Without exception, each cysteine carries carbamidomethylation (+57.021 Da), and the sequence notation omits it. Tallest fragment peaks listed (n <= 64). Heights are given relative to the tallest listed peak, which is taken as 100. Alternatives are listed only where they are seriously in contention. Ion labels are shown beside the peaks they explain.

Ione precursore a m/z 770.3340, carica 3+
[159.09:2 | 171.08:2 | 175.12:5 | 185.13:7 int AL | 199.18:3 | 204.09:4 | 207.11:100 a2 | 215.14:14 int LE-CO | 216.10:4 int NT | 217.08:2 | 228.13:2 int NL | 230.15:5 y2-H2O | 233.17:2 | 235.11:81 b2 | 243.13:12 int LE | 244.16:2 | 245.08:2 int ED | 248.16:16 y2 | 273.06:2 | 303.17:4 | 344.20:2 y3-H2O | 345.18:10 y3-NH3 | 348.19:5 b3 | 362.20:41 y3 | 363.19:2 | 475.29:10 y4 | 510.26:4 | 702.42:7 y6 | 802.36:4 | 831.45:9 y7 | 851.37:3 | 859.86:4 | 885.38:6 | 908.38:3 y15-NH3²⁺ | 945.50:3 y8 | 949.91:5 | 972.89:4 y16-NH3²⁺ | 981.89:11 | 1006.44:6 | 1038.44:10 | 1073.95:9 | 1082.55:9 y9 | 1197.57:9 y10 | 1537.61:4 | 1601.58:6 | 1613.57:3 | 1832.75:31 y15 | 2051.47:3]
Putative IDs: {"YALEDDEEM(ox)DHNENLINTK": "99%"}
Matched intensity: 78% | From protein: t-SNARE coiled-coil homology domain-containing protein (SMACR_04876, A0A8S9A140)

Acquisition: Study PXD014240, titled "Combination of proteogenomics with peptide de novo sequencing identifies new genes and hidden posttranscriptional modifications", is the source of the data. Sample source (organism): Sordaria macrospora. Conditions of this sample: strain: R19027 (wild type); genotype: wild type; genome: PRJNA391581; material: mycelium; time: 7 days; medium: BMM liquid medium; method: trypsin digestion, pH 8. Digestion of the proteins employed trypsin.